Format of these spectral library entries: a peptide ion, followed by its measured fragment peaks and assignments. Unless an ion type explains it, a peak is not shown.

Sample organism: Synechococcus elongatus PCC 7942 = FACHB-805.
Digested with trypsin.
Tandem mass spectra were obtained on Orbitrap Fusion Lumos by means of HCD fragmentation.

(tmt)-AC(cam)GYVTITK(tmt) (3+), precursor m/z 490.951
* 230.17|9999 cleaved tag
* 376.28|3775 y1+
* 477.32|2110 y2+
* 136.08|1621 Y immonium
* 461.24|1135 b2+
* 681.32|1051 b4+
* 518.26|905 b3+
* 653.32|764 a4+
* 301.21|606 b1+
* 459.31|384 y2-H2O+
* 691.45|378 y4+
Chance of being right: 99%

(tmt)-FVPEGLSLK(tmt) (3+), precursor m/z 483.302
* 376.28|9999 y1+
* 476.31|6910 b2+
* 230.17|5551 cleaved tag
* 576.39|4764 y3+
* 759.42|3870 b5+
* 489.36|2615 y2+
* 377.24|2566 b1+
* 120.08|1515 F immonium
* 702.40|1201 b4+
* 448.31|836 a2+
* 349.24|565 a1+
* 674.41|455 a4+
* 746.50|453 y5+
Chance of being right: 99%

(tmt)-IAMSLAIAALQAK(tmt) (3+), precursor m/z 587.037
* 816.49|9999 b6+
* 447.31|6991 y2+
* 575.37|5517 y3+
* 376.28|4890 y1+
* 230.17|4055 cleaved tag
* 745.45|4043 b5+
* 632.36|2961 b4+
* 688.46|2326 y4+
* 759.49|1681 y5+
* 558.35|1484 y3-NH3+
* 614.35|1457 b4-H2O+
* 185.13|1328 internal-LA
* 830.53|1167 y6+
* 343.25|1135 b1+
* 929.57|1124 b7+
* 1000.61|1106 b8+
* 157.13|1090 internal-LA-CO
* 545.33|868 b3+
* 1071.65|762 b9+
* 256.16|726 internal-AIA
* 414.29|713 b2+
* 727.44|627 b5-H2O+
* 315.26|601 a1+
* 242.15|561 internal-LQ
* 788.49|480 a6+
* 717.46|412 a5+
Chance of being right: 99%

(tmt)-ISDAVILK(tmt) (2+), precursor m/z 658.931
* 230.17|9999 cleaved tag
* 545.31|4858 b3+
* 715.42|3860 b5+
* 376.28|3376 y1+
* 489.36|3031 y2+
* 343.25|2780 b1+
* 974.61|2689 y7+
* 772.55|2676 y5+
* 315.26|2659 a1+
* 616.35|2617 b4+
* 828.50|2542 b6+
* 602.44|2453 y3+
* 941.59|1293 b7+
* 701.51|1134 y4+
* 687.42|878 a5+
* 430.29|808 b2+
* 887.58|594 y6+
* 373.17|520 internal-SDAV
* 650.43|479 p-H2O++ iso1
* 649.93|418 p-H2O++
* 274.10|351 internal-SDA
Chance of being right: 99%